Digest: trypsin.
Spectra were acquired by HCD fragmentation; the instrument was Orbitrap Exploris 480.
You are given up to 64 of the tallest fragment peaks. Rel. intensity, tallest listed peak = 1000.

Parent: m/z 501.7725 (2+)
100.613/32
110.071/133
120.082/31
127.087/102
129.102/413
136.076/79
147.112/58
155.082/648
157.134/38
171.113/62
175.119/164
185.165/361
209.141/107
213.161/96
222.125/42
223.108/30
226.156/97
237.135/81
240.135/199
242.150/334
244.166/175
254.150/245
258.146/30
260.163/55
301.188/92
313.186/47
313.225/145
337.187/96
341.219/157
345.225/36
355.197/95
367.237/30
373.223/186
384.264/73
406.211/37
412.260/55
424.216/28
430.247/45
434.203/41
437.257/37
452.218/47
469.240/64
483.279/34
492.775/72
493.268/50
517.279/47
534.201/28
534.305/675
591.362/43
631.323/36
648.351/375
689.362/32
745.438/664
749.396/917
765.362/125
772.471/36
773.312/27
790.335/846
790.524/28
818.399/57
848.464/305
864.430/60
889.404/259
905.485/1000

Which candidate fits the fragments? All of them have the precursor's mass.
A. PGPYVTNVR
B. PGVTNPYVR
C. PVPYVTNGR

B: PGVTNPYVR.

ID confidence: 99%
Interpreted peaks: a2+ (127.087), Imm-Y (136.076), b2+ (155.082), y1+ (175.119), a3+ (226.156), int GVT-H2O (240.135), b3+ (254.150), int GVT (258.146), b4-H2O+ (337.187), b4+ (355.197), b5-NH3+ (452.218), b5+ (469.240), y4-NH3+ (517.279), y4+ (534.305), y5-NH3+ (631.323), y5+ (648.351), y6+ (749.396), y7+ (848.464), y8+ (905.485)